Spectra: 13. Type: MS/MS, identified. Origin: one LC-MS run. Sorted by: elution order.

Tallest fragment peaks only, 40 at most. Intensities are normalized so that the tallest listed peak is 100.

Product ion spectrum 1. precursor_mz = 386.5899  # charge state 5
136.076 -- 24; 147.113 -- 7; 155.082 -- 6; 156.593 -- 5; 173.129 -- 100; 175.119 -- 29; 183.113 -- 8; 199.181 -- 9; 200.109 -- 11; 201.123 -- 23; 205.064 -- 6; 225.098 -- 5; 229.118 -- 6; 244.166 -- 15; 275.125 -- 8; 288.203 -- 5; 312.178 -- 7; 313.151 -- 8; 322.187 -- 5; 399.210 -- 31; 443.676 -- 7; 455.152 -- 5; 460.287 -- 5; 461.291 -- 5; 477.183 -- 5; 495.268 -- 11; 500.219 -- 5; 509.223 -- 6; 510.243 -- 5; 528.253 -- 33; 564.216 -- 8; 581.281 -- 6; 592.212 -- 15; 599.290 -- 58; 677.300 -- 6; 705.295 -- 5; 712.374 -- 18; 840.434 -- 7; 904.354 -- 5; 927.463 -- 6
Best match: SLLDSDHHPSQIAESHR [99%]
Matched intensity: 70%
Matched peaks: 173.13 [a2]; 599.29 [y5]; 528.25 [y4]; 399.21 [y3]; 175.12 [y1]; 201.12 [b2]; 712.37 [y6]; 200.11 [y3^2]; 313.15 [int(PSQ)]; 183.11 [b2-18]; 275.13 [int(HH)]; 840.43 [y7]; 312.18 [y2]; 229.12 [int(LD)]; 927.46 [y8]; 156.59 [y2^2]; 510.24 [y4-18]; 455.15 [int(DSDH)]; 225.10 [int(SH)]; 477.18 [int(SDHH)]

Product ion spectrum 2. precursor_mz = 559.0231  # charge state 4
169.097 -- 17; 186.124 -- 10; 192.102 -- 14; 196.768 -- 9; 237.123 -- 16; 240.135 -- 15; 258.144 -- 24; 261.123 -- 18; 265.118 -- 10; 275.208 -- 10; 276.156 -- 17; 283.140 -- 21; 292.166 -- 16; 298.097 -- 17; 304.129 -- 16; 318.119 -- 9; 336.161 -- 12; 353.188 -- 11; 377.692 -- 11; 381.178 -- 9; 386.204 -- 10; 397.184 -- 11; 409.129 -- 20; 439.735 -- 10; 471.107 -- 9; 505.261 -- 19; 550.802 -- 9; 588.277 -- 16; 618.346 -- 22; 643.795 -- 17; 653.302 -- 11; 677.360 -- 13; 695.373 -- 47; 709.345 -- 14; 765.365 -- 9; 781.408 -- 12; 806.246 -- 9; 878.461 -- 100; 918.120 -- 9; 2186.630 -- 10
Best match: YKPANNQIEC[Carbamidomethyl]HPYLTQEK [90%]
Matched intensity: 56%
Matched peaks: 878.46 [y7]; 258.14 [y2-18]; 618.35 [y5]; 283.14 [int(PAN)]; 505.26 [y4]; 261.12 [int(PY)]; 298.10 [int(C[Carbamidomethyl]H)]; 276.16 [y2]; 643.80 [y10-18^2]; 169.10 [int(PA)]; 292.17 [b2]; 588.28 [y9^2]; 709.35 [y11^2]; 336.16 [b6-17^2]; 781.41 [y6]; 397.18 [int(PANN)]; 386.20 [y3-18]; 439.74 [y7^2]

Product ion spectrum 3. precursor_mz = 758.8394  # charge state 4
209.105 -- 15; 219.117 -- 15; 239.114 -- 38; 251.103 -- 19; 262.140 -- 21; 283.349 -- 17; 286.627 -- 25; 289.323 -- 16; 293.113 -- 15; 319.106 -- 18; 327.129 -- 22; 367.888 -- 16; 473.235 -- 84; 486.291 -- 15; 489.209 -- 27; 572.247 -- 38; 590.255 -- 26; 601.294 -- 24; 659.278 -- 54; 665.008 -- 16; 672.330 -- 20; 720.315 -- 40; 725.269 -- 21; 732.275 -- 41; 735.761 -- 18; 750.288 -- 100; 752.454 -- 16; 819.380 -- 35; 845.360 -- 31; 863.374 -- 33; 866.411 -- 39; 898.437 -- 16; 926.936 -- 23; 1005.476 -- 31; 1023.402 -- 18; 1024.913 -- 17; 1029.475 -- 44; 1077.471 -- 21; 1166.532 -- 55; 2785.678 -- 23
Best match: HTSYTC[Carbamidomethyl]IC[Carbamidomethyl]GTGNNSSILHYGHAGAPNDK [90%]
Matched intensity: 66%
Matched peaks: 750.29 [b6]; 473.24 [y4]; 1166.53 [y11]; 1029.48 [y10]; 732.28 [b6-18]; 866.41 [y9]; 239.11 [b2]; 572.25 [b5-18]; 863.37 [b7]; 845.36 [b7-18]; 1005.48 [y20^2]; 489.21 [b4]; 590.26 [b5]; 286.63 [b5-18^2]; 601.29 [y6]; 327.13 [int(PND)]; 262.14 [y2]; 672.33 [y7]; 251.10 [int(SY)]; 319.11 [int(C[Carbamidomethyl]GT)]; 1023.40 [b8]; 209.11 [int(HA)]

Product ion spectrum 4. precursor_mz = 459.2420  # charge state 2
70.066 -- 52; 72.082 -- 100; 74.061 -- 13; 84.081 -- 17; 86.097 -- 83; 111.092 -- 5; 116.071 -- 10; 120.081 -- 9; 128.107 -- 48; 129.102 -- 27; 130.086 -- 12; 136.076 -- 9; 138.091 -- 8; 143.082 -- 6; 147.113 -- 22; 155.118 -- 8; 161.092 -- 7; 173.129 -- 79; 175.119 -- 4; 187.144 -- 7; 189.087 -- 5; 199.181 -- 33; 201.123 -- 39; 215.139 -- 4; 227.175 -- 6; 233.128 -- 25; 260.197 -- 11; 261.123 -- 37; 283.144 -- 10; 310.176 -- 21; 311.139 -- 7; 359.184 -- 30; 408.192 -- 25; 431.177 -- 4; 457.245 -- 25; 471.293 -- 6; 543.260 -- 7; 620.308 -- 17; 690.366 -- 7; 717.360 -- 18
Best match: VTPYFYK [99%]
Matched intensity: 69%
Matched peaks: 72.08 [Imm-V]; 173.13 [a2]; 70.07 [Imm-P]; 201.12 [b2]; 261.12 [int(PY)]; 359.18 [y5^2]; 129.10 [y1-18]; 408.19 [int(PYF)]; 233.13 [int(PY-28)]; 457.25 [y3]; 147.11 [y1]; 310.18 [y2]; 717.36 [y5]; 84.08 [Imm-K-17]; 620.31 [y4]; 74.06 [Imm-T]; 130.09 [y1-17]; 283.14 [int(YF-28)]; 136.08 [Imm-Y]; 120.08 [Imm-F]; 311.14 [int(YF)]

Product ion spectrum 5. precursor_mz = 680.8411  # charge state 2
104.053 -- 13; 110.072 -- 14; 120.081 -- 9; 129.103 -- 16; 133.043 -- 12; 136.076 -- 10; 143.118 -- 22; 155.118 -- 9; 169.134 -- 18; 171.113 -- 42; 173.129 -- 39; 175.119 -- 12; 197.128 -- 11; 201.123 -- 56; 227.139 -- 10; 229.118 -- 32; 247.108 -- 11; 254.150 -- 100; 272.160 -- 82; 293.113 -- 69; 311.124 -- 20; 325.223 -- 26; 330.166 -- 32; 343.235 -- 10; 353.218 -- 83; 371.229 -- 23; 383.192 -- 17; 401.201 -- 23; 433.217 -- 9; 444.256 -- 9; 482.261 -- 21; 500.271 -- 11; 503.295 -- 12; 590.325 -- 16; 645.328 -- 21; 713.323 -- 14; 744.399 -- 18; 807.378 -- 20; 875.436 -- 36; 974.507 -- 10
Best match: MASPVMVSNPATR [90%]
Matched intensity: 12%
Matched peaks: 875.44 [y8]; 645.33 [y6]; 744.40 [y7]; 104.05 [Imm-M]; 175.12 [y1]; 974.51 [y9]; 444.26 [y4]
Probable co-eluting peptide: HEFEVAMTC[Carbamidomethyl]EGC[Carbamidomethyl]SGAVTR/3 at m/z 680.96, with 503.30 [y5]; 590.33 [y6]; 713.32 [b6]; 807.38 [y8]

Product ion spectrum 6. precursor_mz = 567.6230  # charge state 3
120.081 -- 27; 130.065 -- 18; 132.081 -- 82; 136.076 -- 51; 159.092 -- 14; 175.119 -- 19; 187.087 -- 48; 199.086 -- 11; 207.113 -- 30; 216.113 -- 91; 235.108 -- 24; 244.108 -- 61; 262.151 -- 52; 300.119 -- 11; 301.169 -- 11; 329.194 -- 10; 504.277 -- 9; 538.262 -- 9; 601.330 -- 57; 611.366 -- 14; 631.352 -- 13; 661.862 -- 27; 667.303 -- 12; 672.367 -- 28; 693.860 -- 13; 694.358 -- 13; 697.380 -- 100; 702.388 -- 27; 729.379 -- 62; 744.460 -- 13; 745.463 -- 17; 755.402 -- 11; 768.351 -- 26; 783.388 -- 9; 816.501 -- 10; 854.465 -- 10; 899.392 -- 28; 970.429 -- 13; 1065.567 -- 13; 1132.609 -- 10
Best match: GWATRPNVM[Oxidation]APLESR [99%]
Matched intensity: 54%
Matched peaks: 697.38 [y13-64^2]; 216.11 [a2]; 729.38 [y13^2]; 244.11 [b2]; 601.33 [y5]; 262.15 [y2]; 672.37 [y6]; 661.86 [y12-64^2]; 175.12 [y1]; 159.09 [Imm-W]; 694.36 [y12^2 isotope]; 1065.57 [y10-64]; 693.86 [y12^2]; 301.17 [y5^2]; 755.40 [y7-64]; 329.19 [int(ATR)]; 504.28 [y4]; 783.39 [b7]

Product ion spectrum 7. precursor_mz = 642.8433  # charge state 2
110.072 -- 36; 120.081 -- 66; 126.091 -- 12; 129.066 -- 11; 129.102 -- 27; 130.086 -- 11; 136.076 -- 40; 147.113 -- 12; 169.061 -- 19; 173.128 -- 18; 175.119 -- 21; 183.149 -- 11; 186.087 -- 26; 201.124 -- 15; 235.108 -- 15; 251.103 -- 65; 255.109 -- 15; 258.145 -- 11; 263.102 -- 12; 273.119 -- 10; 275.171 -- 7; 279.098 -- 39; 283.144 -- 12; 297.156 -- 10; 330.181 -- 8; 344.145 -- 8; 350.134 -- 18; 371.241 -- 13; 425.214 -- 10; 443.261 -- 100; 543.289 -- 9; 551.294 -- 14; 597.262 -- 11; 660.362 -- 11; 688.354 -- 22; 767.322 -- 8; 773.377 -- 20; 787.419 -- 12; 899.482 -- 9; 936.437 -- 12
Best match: GQSIDDLIPAQK [99%]
Matched intensity: 33%
Matched peaks: 443.26 [y4]; 129.10 [y1-18]; 186.09 [b2]; 169.06 [b2-17]; 255.11 [b3-18]; 147.11 [y1]; 258.15 [y2-17]; 130.09 [y1-17]; 297.16 [int(PAQ)]; 273.12 [b3]; 899.48 [y8]; 344.15 [int(IDD)]; 275.17 [y2]
Probable co-eluting peptide: LSFYETGDVPR/2 at m/z 642.31, with 175.12 [y1]; 201.12 [b2]; 371.24 [y3]; 543.29 [y5]; 773.38 [y7]; 936.44 [y8]

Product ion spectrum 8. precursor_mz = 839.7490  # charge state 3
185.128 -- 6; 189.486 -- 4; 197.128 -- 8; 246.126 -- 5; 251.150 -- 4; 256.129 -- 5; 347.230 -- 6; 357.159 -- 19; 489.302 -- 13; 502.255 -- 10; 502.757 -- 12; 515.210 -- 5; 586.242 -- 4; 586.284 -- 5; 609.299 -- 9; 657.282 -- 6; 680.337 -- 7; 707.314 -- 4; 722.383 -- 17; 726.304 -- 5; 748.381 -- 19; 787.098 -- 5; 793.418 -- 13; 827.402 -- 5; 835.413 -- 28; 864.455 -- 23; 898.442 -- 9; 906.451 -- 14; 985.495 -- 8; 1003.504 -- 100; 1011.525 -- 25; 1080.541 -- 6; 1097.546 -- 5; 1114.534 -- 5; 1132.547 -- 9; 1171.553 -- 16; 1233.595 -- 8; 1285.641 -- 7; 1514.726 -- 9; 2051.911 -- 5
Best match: LATGEHIAAFC[Carbamidomethyl]LTEPASGSDAASIK [99%]
Matched intensity: 78%
Matched peaks: 1003.50 [y11]; 835.41 [y9]; 1011.53 [b10]; 864.46 [b9]; 748.38 [y8]; 722.38 [b7]; 1171.55 [b11]; 906.45 [y10]; 489.30 [y5]; 793.42 [b8]; 502.76 [y11^2 isotope]; 502.26 [y11^2]; 1514.73 [b14]; 609.30 [b6]; 1132.55 [y12]; 985.50 [y11-18]; 1233.60 [y13]; 185.13 [b2]; 347.23 [y3]; 256.13 [int(PAS)]; 515.21 [int(PASGSD)]; 586.28 [b11^2]; 1114.53 [y12-18]; 251.15 [int(HI)]

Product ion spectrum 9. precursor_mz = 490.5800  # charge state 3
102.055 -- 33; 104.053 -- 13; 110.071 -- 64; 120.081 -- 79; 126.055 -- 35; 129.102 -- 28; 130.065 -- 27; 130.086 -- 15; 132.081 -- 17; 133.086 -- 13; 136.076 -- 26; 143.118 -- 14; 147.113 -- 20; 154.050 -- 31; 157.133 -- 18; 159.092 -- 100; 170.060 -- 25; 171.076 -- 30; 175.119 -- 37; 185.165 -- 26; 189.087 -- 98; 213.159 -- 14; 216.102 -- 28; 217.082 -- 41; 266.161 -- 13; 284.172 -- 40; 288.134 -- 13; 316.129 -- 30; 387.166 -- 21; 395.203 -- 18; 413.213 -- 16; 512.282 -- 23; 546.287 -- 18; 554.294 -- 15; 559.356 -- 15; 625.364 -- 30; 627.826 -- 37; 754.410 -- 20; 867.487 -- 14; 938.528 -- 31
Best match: SEWEALEIVEHK [99%]
Matched intensity: 60%
Matched peaks: 159.09 [Imm-W]; 189.09 [a2]; 110.07 [Imm-H]; 217.08 [b2]; 284.17 [y2]; 102.06 [Imm-E]; 938.53 [y8]; 625.36 [y5]; 316.13 [int(EW)]; 129.10 [y1-18]; 185.17 [int(IV-28)]; 512.28 [y4]; 387.17 [int(WEA)]; 754.41 [y6]; 147.11 [y1]; 395.20 [y3-18]; 413.21 [y3]; 130.09 [y1-17]; 867.49 [y7]; 213.16 [int(IV)]; 266.16 [y2-18]; 288.13 [int(EW-28)]

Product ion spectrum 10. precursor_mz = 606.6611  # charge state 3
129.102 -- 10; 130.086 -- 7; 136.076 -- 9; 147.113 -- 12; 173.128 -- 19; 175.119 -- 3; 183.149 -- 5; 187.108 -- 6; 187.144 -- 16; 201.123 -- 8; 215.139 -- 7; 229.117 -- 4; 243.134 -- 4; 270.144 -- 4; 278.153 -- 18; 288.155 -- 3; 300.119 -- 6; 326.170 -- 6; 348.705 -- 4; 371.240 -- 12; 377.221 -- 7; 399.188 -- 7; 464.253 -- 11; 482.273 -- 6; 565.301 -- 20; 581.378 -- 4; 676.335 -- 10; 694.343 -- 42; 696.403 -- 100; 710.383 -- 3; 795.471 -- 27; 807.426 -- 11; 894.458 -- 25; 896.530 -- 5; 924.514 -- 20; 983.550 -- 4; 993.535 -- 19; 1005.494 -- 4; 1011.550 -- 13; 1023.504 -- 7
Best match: TIRPLDVESIETSVMK [99%]
Matched intensity: 92%
Matched peaks: 696.40 [b6]; 694.34 [y6]; 795.47 [b7]; 894.46 [y8]; 565.30 [y5]; 924.51 [b8]; 993.54 [b9-18]; 173.13 [int(SI-28)]; 278.15 [y2]; 187.14 [a2]; 1011.55 [b9]; 371.24 [b3]; 147.11 [y1]; 807.43 [y7]; 464.25 [y4]; 129.10 [y1-18]; 676.34 [y6-18]; 201.12 [int(SI)]; 1023.50 [y9]; 130.09 [y1-17]; 215.14 [b2]; 377.22 [y3]; 482.27 [int(RPLD)]; 326.17 [int(PLD)]; 187.11 [int(SV)]; 1005.49 [y9-18]; 581.38 [b5]; 229.12 [int(LD)]; 243.13 [int(IE)]; 348.71 [b6^2]; 270.14 [int(TSV-18)]; 983.55 [a9]; 288.16 [int(TSV)]

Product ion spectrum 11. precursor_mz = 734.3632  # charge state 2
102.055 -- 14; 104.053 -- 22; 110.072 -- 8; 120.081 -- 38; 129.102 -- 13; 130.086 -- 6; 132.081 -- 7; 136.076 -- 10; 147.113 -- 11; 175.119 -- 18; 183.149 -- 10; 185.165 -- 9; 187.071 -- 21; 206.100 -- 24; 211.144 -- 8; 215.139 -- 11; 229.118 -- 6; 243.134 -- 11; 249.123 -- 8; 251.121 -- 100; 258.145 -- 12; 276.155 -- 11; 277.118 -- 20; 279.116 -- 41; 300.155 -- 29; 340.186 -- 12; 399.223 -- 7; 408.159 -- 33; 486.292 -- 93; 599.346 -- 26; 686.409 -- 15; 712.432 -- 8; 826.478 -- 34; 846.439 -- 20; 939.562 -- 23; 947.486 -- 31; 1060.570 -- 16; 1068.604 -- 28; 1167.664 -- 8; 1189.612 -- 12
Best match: MFELTC[Carbamidomethyl]SLPLEK [99%]
Matched intensity: 68%
Matched peaks: 251.12 [a2]; 486.29 [y4]; 279.12 [b2]; 120.08 [Imm-F]; 408.16 [b3]; 947.49 [y8]; 104.05 [Imm-M]; 277.12 [int(FE)]; 846.44 [y7]; 1060.57 [y9]; 686.41 [y6]; 102.06 [Imm-E]; 129.10 [y1-18]; 1189.61 [y10]; 258.15 [y2-18]; 340.19 [int(PLE)]; 276.16 [y2]; 215.14 [int(LT)]; 147.11 [y1]; 243.13 [int(EL)]; 183.15 [int(LP-28)]; 211.14 [int(LP)]; 249.12 [int(FE-28)]; 130.09 [y1-17]

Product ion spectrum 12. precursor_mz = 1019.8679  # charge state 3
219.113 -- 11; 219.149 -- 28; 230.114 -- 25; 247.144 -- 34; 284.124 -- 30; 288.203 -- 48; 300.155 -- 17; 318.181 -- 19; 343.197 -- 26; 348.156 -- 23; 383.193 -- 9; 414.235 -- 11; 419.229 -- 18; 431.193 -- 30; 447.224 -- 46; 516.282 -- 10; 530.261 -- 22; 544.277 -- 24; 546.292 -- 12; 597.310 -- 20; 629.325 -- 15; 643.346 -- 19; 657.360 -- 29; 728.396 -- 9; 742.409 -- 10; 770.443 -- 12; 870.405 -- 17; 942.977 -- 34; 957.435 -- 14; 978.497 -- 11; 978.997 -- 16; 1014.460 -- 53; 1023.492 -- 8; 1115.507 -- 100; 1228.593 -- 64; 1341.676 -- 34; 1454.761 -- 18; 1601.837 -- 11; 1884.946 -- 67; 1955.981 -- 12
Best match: VFAEVTITQLAPGEFLLITGSGSEGHDLR [99%]
Matched intensity: 91%
Matched peaks: 1115.51 [y11]; 1884.95 [y18]; 1228.59 [y12]; 1014.46 [y10]; 288.20 [y2]; 447.22 [b4]; 247.14 [b2]; 942.98 [y18^2]; 1341.68 [y13]; 284.12 [int(PGE)]; 431.19 [int(PGEF)]; 657.36 [int(PGEFLL)]; 219.15 [a2]; 343.20 [int(ITQ)]; 230.11 [int(TQ)]; 544.28 [int(PGEFL)]; 348.16 [int(FAE)]; 597.31 [y5]; 318.18 [b3]; 1454.76 [y14]; 419.23 [a4]; 870.41 [y8]; 300.16 [int(AEV)]; 979.00 [y19^2 isotope]; 629.33 [b6-18]; 957.44 [y9]; 546.29 [b5]; 1955.98 [y19]; 978.50 [y19^2]; 219.11 [int(FA)]; 414.24 [int(TQLA)]; 1601.84 [y15]; 742.41 [b7-18]

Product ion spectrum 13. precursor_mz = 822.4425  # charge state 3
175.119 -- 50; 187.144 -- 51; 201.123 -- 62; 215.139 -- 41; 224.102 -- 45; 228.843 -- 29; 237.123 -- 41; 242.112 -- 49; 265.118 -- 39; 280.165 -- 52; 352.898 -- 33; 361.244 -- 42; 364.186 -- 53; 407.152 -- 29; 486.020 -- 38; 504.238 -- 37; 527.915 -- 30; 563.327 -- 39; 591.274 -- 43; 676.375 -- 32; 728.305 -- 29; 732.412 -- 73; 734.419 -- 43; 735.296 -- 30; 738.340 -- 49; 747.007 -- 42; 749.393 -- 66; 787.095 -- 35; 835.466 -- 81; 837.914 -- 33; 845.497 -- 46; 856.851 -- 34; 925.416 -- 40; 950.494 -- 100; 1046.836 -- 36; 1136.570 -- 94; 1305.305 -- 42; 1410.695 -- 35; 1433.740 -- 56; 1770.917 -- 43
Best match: TYVLQNSLLPSIWDTGLELFR [90%]
Matched intensity: 33%
Matched peaks: 950.49 [y8]; 1136.57 [y9]; 835.47 [y7]; 1433.74 [y12]; 364.19 [b3]; 175.12 [y1]; 734.42 [y6]; 1770.92 [b16-18]; 237.12 [a2]; 265.12 [b2]

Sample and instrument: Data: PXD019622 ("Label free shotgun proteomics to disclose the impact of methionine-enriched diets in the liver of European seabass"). Organism of origin: Dicentrarchus labrax. Recorded for this sample: material: liver; time: 85 days of feeding. Protease: trypsin. Which instrument? Q Exactive.